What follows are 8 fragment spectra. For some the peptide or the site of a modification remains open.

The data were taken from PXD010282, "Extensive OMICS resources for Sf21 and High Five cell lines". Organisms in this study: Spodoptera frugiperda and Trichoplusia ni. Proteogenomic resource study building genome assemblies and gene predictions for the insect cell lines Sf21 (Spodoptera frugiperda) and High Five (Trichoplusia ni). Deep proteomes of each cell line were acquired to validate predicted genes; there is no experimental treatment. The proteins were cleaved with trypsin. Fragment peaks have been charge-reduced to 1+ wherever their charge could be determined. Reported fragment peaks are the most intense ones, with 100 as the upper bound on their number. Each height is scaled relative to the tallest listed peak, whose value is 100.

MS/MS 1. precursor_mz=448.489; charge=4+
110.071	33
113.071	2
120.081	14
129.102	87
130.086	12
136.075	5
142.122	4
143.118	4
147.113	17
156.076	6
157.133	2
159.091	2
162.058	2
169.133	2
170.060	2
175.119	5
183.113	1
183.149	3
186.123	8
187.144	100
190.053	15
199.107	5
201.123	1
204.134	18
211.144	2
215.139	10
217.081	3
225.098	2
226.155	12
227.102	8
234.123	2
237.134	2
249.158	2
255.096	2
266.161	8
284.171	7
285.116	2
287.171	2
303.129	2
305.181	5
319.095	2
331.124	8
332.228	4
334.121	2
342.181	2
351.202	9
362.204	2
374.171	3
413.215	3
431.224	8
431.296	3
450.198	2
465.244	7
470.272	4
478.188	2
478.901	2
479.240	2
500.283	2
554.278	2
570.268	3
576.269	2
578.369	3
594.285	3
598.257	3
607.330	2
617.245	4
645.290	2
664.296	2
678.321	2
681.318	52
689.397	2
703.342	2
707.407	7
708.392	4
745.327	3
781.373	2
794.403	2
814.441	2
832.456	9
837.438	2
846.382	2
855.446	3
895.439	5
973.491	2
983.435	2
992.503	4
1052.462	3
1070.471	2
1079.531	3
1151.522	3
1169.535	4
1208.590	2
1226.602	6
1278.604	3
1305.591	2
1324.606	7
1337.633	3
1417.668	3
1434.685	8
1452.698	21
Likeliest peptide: LPKPEFSHFTHSVHK
Estimated confidence: 99%
Measured neutral mass: 1789.927 Da
Fragment assignments: {"y1-H2O": 129.102, "Imm-H": 110.071, "y12": 1452.698, "y1": 147.113, "Imm-F": 120.081, "y1-NH3": 130.086, "y12-H2O": 1434.685, "y2-H2O": 266.161, "y2": 284.171, "y10": 1226.602, "y4": 470.272, "y8": 992.503, "int(PEF)": 374.171, "y7": 855.446, "y9": 1079.531, "int(PEFSH)": 598.257, "int(PEFSHF)": 745.327, "a2": 183.149, "y11-H2O": 1337.633, "y10-H2O": 1208.590, "y5": 607.330, "y7-H2O": 837.438, "y11 2+": 678.321, "b2": 211.144}

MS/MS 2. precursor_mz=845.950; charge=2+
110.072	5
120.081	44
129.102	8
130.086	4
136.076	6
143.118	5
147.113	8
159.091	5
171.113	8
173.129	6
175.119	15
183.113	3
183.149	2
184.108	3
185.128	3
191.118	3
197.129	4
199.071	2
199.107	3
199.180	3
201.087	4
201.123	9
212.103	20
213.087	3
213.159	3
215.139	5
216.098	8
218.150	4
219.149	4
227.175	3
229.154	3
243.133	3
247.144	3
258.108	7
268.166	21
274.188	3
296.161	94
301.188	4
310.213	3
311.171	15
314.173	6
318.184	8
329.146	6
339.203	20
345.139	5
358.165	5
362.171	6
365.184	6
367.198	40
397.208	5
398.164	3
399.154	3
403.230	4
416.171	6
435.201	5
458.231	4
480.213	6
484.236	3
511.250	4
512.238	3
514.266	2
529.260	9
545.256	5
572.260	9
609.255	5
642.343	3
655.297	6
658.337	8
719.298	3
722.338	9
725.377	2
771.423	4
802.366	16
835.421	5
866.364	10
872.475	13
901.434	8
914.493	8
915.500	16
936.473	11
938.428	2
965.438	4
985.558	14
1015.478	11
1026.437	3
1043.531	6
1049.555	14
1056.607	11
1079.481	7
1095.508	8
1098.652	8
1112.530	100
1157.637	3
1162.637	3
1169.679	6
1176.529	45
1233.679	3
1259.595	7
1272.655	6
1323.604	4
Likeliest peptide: LSQEAILTILEDM(+15.99)AK
Estimated confidence: 99%
Measured neutral mass: 1689.885 Da
Fragment assignments: {"b3-H2O": 311.171, "y9-CH4SO": 985.558, "y9": 1049.555, "y8-CH4SO": 872.475, "y8": 936.473, "b5": 529.260, "b2": 201.123, "y6": 722.338, "y1-H2O": 129.102, "y1": 147.113, "y6-CH4SO": 658.337, "a2": 173.129, "y4": 480.213, "y3": 365.184, "y11-CH4SO": 1169.679, "y5": 609.255, "y5-CH4SO": 545.256, "y7": 835.421, "b4": 458.231, "y1-NH3": 130.086, "b5-H2O": 511.250, "y7-CH4SO": 771.423, "a3": 301.188, "y2": 218.150, "b5-NH3": 512.238, "y10": 1162.637, "y11": 1233.679, "b6": 642.343, "b2-H2O": 183.113}

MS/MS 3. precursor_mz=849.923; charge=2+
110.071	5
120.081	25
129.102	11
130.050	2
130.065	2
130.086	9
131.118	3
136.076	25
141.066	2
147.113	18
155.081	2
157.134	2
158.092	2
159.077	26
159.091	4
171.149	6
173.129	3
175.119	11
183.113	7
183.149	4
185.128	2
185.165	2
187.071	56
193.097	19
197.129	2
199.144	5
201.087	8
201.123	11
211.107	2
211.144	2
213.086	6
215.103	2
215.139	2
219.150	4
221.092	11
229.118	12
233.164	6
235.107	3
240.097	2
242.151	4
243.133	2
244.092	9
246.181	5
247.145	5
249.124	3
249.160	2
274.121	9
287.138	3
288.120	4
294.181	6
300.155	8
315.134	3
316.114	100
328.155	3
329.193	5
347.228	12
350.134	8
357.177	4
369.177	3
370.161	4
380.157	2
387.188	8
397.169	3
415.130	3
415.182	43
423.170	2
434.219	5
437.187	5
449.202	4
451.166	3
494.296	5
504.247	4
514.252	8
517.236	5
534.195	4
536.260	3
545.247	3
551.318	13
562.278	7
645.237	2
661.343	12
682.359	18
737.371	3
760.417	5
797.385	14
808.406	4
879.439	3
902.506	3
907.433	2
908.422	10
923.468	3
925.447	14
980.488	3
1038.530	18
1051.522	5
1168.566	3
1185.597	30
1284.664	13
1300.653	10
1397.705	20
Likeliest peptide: DAEVVFIQDMGFTVK
Estimated confidence: 99%
Measured neutral mass: 1697.831 Da
Fragment assignments: {"b3": 316.114, "b2": 187.071, "b4": 415.182, "y10": 1185.597, "a2": 159.077, "Imm-F": 120.081, "y1": 147.113, "y6": 682.359, "y9": 1038.530, "y8": 925.447, "y7": 797.385, "y11": 1284.664, "y5": 551.318, "int(EV)": 229.118, "y3": 347.228, "y1-H2O": 129.102, "int(TV)": 201.123, "y8-NH3": 908.422, "y1-NH3": 130.086, "int(QD)": 244.092, "a4": 387.188, "int(AE)": 201.087, "int(AEV)": 300.155, "b5": 514.252, "int(TV-H2O)": 183.113, "int(VV-CO)": 171.149, "y4": 494.296, "int(MGFT)": 437.187, "y2": 246.181, "int(VV)": 199.144, "int(VF)": 247.145, "a3": 288.120, "int(IQD)": 357.177, "int(FIQD)": 504.247, "int(VF-CO)": 219.150, "int(IQ)": 242.151, "y10-NH3": 1168.566, "int(TV-CO)": 173.129, "int(FT)": 249.124, "b4-H2O": 397.169, "int(DMGF)": 451.166, "y8-H2O": 907.433, "int(EV-H2O)": 211.107}

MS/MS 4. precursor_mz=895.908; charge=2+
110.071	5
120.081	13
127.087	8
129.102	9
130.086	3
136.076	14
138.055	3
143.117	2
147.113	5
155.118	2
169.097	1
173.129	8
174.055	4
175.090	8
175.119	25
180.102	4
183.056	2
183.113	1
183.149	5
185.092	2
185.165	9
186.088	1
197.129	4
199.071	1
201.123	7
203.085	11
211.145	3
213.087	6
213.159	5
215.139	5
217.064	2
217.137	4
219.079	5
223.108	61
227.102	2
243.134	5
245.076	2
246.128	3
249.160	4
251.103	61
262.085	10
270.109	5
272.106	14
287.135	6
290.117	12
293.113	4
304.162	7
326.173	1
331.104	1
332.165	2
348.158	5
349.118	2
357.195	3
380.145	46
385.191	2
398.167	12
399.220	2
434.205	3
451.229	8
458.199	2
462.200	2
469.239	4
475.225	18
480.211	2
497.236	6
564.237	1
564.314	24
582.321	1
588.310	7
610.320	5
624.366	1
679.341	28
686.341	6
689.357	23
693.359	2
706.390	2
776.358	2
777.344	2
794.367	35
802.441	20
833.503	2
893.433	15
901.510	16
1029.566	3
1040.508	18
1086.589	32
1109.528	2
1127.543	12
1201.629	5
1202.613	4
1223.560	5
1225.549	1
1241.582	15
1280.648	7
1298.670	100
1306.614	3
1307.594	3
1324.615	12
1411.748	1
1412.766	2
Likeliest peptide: GMDVSFSGILSFMEDR
Estimated confidence: 45%
Lower-ranked matches: GMDVFSSGILSFMEDR, probability 5%
These differ by one swap of neighbours.
Measured neutral mass: 1789.801 Da
Fragment assignments for the leading candidate: {"y1": 175.119, "b12": 1241.582, "Imm-F": 120.081, "y8-NH3 2+": 497.236, "b12-H2O": 1223.560}

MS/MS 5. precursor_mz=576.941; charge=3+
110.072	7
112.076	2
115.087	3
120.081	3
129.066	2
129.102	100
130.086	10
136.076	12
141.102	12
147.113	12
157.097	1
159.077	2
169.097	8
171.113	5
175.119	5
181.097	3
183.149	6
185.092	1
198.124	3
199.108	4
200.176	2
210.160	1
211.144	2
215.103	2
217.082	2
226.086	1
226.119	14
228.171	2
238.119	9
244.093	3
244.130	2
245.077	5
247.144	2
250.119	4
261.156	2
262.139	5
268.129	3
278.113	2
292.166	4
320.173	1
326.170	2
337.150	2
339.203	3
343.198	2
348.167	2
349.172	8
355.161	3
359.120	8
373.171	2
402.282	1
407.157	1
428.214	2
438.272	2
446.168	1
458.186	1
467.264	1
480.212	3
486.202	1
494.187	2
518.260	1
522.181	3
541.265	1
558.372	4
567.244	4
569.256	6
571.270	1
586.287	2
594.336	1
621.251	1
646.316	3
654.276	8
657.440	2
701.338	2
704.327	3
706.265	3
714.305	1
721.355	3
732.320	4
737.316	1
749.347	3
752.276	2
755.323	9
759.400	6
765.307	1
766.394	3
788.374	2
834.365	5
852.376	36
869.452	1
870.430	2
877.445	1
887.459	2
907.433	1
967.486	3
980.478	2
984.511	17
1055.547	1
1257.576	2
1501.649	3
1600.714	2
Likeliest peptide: KVDENYKPTSSMSDK
Estimated confidence: 99%
Measured neutral mass: 1727.801 Da
Fragment assignments: {"y1-H2O": 129.102, "y8": 852.376, "y1": 147.113, "Imm-Y": 136.076, "y1-NH3": 130.086, "y7": 755.323, "y6": 654.276, "int(DEN)": 359.120, "y3": 349.172, "b5-NH3": 569.256, "y2": 262.139, "y8-H2O": 834.365, "b6-NH3": 732.320, "y5": 567.244, "b6": 749.347, "y4": 480.212, "a6": 721.355, "int(DENY)": 522.181, "y13": 1501.649, "y11": 1257.576, "int(PTSS)": 373.171, "y9": 980.478, "b3": 343.198, "b3-NH3": 326.170, "y2-H2O": 244.130, "a2": 200.176, "y14": 1600.714, "b2": 228.171, "b5": 586.287, "b2-NH3": 211.144, "y7-H2O": 737.316, "b2-H2O": 210.160, "int(ENY)": 407.157, "parent-NH3 3+": 571.270, "int(VDEN)": 458.186, "b7": 877.445}

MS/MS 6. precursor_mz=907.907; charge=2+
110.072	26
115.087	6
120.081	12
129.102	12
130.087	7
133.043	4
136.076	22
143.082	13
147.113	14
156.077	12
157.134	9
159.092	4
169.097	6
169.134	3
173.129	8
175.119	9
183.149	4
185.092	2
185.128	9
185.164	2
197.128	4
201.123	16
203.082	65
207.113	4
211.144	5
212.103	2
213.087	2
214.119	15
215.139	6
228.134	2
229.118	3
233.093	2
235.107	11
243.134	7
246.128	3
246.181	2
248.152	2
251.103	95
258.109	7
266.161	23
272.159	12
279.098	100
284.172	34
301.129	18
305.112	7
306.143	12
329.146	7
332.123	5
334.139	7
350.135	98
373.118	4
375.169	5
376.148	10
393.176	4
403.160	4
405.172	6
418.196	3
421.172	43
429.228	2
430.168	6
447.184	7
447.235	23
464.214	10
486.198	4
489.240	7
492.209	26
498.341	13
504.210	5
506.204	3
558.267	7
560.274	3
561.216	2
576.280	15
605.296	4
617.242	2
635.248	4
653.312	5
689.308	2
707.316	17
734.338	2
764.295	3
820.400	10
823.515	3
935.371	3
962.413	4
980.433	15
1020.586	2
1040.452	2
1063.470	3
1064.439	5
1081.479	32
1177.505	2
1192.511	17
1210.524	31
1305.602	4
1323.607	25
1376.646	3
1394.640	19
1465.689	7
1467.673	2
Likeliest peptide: DYAAALETC(+57.02)LMEYHK
Estimated confidence: 99%
Measured neutral mass: 1813.799 Da
Fragment assignments: {"b2": 279.098, "b3": 350.135, "a2": 251.103, "b4": 421.172, "y2": 284.172, "y8": 1081.479, "y9": 1210.524, "b5": 492.209, "Imm-H": 110.072, "y10": 1323.607, "y3": 447.235, "y2-H2O": 266.161, "Imm-Y": 136.076, "y11": 1394.640, "int(YH)": 301.129, "y9-H2O": 1192.511, "y5": 707.316, "y4": 576.280, "y7": 980.433, "int(AAA)": 214.119, "y1": 147.113, "int(AA)": 143.082, "y1-H2O": 129.102, "int(YAA)": 306.143, "int(YA)": 235.107, "a5": 464.214, "y6": 820.400, "int(AL-CO)": 157.134, "int(AL)": 185.128, "y1-NH3": 130.087, "y12": 1465.689, "int(LE)": 243.134, "y4-H2O": 558.267, "int(LE-CO)": 215.139, "int(AA-CO)": 115.087, "int(TC(+57.02)L)": 375.169, "int(LETC(+57.02))": 504.210, "b3-H2O": 332.123, "int(YA-CO)": 207.113, "a4": 393.176, "y10-H2O": 1305.602, "b6": 605.296, "b4-H2O": 403.160, "Imm-C(cam)": 133.043, "y11-H2O": 1376.646, "y8-H2O": 1063.470, "y5-H2O": 689.308, "y3-H2O": 429.228, "b7": 734.338, "int(MEYH)": 561.216}

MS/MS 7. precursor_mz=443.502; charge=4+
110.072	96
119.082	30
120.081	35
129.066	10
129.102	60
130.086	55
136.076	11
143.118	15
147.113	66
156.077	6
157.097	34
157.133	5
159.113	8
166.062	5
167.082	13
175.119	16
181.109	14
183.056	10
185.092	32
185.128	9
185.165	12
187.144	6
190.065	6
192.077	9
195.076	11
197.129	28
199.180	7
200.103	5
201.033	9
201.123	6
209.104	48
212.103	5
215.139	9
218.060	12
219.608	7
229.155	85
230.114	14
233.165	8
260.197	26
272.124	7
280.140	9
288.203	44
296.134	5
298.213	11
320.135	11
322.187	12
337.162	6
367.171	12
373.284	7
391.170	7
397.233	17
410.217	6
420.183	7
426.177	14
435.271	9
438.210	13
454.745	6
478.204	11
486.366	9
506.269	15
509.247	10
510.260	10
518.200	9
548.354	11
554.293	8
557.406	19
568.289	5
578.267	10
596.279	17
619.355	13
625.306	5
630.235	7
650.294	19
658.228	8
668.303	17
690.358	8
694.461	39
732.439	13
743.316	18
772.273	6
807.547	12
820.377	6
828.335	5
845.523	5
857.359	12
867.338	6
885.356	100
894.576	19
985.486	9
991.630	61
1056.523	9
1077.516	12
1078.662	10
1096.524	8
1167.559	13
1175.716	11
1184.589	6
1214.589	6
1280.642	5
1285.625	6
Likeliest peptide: TQAHASPSPSLHALLLK
Estimated confidence: 99%
Measured neutral mass: 1769.979 Da
Fragment assignments: {"Imm-H": 110.072, "y1": 147.113, "y9": 991.630, "y1-H2O": 129.102, "y1-NH3": 130.086, "y6": 694.461, "y2": 260.197, "y5": 557.406, "y8": 894.576, "b6": 596.279, "int(PSLHA)": 506.269, "b2": 230.114, "b4": 438.210, "int(PSLHAL)": 619.355, "y7": 807.547, "int(LHA)": 322.187, "int(AHAS)": 367.171, "int(ALL)": 298.213, "y11": 1175.716, "b5": 509.247, "b6-H2O": 578.267, "y10": 1078.662, "int(LHAL)": 435.271, "int(AHA)": 280.140, "y4": 486.366, "y3": 373.284, "int(SPS)": 272.124, "b4 2+": 219.608, "b13": 1285.625, "a4": 410.217, "y3 2+": 187.144, "int(QAH)": 337.162, "b12": 1214.589, "int(HAS)": 296.134, "b2-H2O": 212.103}

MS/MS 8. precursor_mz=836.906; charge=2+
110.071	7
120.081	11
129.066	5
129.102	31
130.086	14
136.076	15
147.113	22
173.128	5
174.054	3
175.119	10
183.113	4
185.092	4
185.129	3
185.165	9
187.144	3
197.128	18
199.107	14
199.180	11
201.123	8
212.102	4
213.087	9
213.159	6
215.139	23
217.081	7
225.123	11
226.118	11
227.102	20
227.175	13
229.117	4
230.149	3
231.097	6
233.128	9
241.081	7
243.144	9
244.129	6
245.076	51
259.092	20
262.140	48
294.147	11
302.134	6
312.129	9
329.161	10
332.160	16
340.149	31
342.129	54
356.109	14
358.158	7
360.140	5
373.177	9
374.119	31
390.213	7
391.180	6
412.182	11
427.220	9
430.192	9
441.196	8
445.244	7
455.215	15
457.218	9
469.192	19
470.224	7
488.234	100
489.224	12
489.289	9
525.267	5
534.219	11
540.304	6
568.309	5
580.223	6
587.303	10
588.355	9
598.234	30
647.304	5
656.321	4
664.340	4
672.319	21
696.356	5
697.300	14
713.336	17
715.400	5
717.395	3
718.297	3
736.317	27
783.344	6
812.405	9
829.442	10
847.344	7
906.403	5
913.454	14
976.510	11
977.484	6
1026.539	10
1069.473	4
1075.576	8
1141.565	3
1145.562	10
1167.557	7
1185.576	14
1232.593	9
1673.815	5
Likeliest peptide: (-17.03)-QIDEEVFNKVPEDK
Estimated confidence: 99%
Measured neutral mass: 1671.797 Da
Fragment assignments: {"y4": 488.234, "int(PED)": 342.129, "y2": 262.140, "b3": 340.149, "y1-H2O": 129.102, "int(DEE)": 374.119, "b5": 598.234, "y1": 147.113, "b4": 469.192, "a2": 197.128, "int(DEE-H2O)": 356.109, "b10": 1185.576, "b6": 697.300, "y1-NH3": 130.086, "Imm-F": 120.081, "y8": 976.510, "b2": 225.123, "y5": 587.303, "y7": 829.442, "y7-NH3": 812.405, "a4": 441.196, "y9": 1075.576, "int(IDE)": 358.158, "b10-H2O": 1167.557, "int(FNK)": 390.213, "y4-H2O": 470.224, "y2-H2O": 244.129, "y3": 391.180, "b5-H2O": 580.223, "y6": 715.400, "b9-NH3": 1069.473}